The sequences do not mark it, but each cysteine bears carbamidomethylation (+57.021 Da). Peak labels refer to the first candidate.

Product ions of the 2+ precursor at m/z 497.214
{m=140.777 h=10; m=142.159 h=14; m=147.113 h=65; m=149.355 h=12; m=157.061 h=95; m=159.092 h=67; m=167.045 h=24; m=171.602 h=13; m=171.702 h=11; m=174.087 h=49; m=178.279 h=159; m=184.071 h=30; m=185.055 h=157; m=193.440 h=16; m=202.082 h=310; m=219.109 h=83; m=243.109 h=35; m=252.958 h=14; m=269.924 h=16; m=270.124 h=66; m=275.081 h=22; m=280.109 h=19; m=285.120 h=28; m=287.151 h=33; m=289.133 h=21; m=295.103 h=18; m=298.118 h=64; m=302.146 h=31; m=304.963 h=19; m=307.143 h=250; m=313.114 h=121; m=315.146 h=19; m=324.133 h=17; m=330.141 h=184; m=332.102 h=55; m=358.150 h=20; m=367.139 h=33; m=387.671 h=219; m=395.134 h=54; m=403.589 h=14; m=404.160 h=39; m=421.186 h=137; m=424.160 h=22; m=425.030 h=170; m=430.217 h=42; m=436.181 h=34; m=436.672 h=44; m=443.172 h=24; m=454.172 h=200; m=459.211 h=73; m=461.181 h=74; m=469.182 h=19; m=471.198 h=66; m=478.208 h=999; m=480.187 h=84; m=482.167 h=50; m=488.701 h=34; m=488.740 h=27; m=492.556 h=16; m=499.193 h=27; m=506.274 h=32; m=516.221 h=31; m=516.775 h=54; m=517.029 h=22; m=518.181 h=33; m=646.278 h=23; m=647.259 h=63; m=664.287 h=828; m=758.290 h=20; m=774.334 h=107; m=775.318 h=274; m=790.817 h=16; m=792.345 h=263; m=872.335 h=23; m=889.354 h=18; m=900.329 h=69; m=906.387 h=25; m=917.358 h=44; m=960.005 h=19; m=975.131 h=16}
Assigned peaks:
147.113: y1 +K
307.143: y2 +C
421.186: y3 +N
478.208: y4 +G
664.287: y5 +W
792.345: y6 +Q
906.387: y7 +N
202.082: b2 +SN
330.141: b3 +Q
516.221: b4 +W
289.133: y2-18
404.160: y3-17
461.181: y4-17
647.259: y5-17
324.133: y5-17(2+)
775.318: y6-17
889.354: y7-17
184.071: b2-18
185.055: b2-17
313.114: b3-17
499.193: b4-17
174.087: a2
302.146: a3
488.701: prec-17(2+)
243.109: int NQ
275.081: int NC
287.151: int QW-28
315.146: int QW
332.102: int GNC
358.150: int WGN
518.181: int WGNC
159.092: Imm-W
Putative IDs: {"SNQWGNCK": "99%"}
Modified residues: only the fixed ones
Molecular formula: C40H60N14O14S
Theoretical neutral mass: 992.4134 Da
Intensity explained: 65%
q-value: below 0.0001
Protein: Trinucleotide repeat-containing gene 6A protein (TNRC6A, Q8NDV7)
Residues: 816-823
Neutral mass: 992.413 Da
Order not shown by the fragments: none

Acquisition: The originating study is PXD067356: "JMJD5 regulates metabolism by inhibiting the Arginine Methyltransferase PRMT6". The study covers Homo sapiens and Mus musculus. Conditions of this sample: genotype: JMJD5 catalytically dead mutant. Enzyme used for proteolysis: trypsin. The spectra come from Orbitrap Fusion Lumos, and fragmentation was by HCD.